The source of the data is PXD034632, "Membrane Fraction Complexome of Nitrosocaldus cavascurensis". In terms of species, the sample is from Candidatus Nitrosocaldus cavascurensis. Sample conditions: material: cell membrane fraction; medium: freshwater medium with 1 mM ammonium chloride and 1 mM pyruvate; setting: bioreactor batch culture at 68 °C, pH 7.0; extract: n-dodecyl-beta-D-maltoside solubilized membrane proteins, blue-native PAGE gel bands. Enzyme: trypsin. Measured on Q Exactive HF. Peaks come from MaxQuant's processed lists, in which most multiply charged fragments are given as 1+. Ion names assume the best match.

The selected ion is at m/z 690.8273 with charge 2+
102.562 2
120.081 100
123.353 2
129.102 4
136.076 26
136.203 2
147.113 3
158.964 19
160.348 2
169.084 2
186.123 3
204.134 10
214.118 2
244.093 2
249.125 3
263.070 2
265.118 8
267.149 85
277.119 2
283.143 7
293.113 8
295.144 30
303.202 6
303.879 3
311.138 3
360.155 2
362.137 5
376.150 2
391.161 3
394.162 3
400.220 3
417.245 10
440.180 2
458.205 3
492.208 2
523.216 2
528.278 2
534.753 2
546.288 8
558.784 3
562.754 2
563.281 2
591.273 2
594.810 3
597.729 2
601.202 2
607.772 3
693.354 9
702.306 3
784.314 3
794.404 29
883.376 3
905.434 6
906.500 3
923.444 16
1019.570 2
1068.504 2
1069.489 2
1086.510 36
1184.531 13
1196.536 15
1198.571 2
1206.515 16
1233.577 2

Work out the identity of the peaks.
y1 +K (147.113); y2 +G (204.134); y3 +V (303.202); y4 +N (417.245); y5 +E (546.288); y6 +F (693.354); y7 +T (794.404); y8 +E (923.444); y9 +Y (1086.510); y10 +F (1233.577); b2 +FF (295.144); b3 +Y (458.205); y1-H2O (129.102); y2-H2O (186.123); y4-NH3 (400.220); y5-H2O (528.278); y8-H2O (905.434); y9-H2O (1068.504); y9-NH3 (1069.489); y9-H2O 2+ (534.753); a2 (267.149); NV internal (214.118); EN internal (244.093); TF internal (249.125); YE-CO internal (265.118); FE internal (277.119); FY-CO internal (283.143); YE internal (293.113); FY internal (311.138); YET-H2O internal (376.150); FEN internal (391.161); YET internal (394.162); FYE internal (440.180); TFEN internal (492.208); immonium F (120.081); immonium Y (136.076)

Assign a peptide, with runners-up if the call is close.
* FFYETFENVGK (99%)

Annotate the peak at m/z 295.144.
For m/z 295.144, the assignment is b2: the first 2 residues (FF), charge 1+.

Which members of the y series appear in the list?
y1, y2, y3, y4, y5, y6, y7, y8, y9 and y10.

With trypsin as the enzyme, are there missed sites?
No missed cleavages.